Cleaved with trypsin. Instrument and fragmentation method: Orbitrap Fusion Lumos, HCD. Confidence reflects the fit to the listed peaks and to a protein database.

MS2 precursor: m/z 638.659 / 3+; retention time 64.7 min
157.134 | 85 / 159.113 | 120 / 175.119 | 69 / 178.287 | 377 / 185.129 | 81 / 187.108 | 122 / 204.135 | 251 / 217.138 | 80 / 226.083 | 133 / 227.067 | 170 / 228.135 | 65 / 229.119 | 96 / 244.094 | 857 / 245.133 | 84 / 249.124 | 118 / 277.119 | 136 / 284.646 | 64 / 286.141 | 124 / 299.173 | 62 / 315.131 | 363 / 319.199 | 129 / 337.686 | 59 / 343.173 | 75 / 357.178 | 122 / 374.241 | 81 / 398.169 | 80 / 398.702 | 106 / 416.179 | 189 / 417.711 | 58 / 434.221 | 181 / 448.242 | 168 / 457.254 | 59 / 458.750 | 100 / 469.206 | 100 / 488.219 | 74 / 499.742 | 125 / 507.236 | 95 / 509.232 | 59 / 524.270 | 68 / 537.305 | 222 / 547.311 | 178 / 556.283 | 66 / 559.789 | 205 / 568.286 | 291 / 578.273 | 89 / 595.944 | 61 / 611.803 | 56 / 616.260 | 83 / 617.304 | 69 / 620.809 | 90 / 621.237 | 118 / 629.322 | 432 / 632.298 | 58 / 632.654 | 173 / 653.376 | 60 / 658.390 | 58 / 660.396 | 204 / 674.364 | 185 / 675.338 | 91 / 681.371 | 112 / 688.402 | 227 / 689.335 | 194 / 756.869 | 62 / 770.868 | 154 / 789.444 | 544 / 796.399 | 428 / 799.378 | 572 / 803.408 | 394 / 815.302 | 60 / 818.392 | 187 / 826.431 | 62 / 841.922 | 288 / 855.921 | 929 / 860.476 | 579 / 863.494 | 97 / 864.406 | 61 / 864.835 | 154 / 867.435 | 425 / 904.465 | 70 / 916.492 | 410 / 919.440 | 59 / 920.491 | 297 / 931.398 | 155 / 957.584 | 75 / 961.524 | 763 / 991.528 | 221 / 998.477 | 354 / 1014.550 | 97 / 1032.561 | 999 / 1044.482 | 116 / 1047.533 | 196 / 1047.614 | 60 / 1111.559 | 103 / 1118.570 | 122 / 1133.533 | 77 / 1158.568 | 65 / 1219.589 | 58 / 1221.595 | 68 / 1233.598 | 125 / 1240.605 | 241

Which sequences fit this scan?
GREPQLDAMLEHYGIKG, probability 99%

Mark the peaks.
204.135  y2
159.113  y3 2+
374.241  y4
537.305  y5
674.364  y6
337.686  y6 2+
803.408  y7
916.492  y8
458.750  y8 2+
1047.533  y9
524.270  y9 2+
1118.570  y10
559.789  y10 2+
1233.598  y11
617.304  y11 2+
343.173  b3
568.286  b5
284.646  b5 2+
681.371  b6
796.399  b7
398.702  b7 2+
867.435  b8
434.221  b8 2+
998.477  b9
499.742  b9 2+
1111.559  b10
556.283  b10 2+
1240.605  b11
620.809  b11 2+
689.335  b12 2+
770.868  b13 2+
799.378  b14 2+
855.921  b15 2+
187.108  y2-NH3
841.922  y15-H2O 2+
611.803  b11-H2O 2+
653.376  a6
632.654  prec-H2O 3+
217.138  int. ML-CO
229.119  int. LD
245.133  int. ML
357.178  int. QLD

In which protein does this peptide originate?
Oligopeptidase A (prlC, P27298), residues 664 to 680.

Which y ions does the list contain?
y2, y3, y4, y5, y6, y7, y8, y9, y10 and y11.